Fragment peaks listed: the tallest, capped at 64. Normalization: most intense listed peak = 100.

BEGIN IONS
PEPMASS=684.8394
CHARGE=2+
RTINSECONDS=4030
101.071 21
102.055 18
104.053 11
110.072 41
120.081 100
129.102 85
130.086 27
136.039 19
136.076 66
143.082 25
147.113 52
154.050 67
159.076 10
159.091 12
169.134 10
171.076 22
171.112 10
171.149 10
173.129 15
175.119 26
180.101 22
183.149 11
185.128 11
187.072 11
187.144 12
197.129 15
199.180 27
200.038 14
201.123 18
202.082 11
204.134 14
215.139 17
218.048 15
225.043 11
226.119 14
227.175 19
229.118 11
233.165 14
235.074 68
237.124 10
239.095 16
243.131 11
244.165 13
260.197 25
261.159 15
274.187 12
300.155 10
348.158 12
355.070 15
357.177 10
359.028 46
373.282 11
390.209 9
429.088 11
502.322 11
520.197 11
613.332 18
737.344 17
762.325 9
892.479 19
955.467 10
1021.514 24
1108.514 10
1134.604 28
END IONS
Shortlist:
1. SM[Oxidation]LENFEEILK (confident, 99%)
PTMs: oxidation on M2; Molecular formula: C60H97N13O21S; Matched intensity: 38%; Source protein: Mediator of RNA polymerase II transcription subunit 22 (MED22, Q9V439); Position in protein: 31-41; Species: Drosophila melanogaster; Observed mass: 1367.664 Da
Annotation: imm(E) 102.055, imm(M) 104.053, imm(F) 120.081, y1-H2O+ 129.102, y1-NH3+ 130.086, y1+ 147.113, b2-CH4SO+ 171.076, b2+ 235.074, y2+ 260.197, b3+ 348.158, internal LEN 357.177, y3+ 373.282, y4+ 502.322, y7+ 892.479, y8+ 1021.514, y9+ 1134.604

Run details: Sampled organism(s): Drosophila melanogaster. The sample was digested using trypsin. The spectra come from Q Exactive, and fragmentation was by HCD.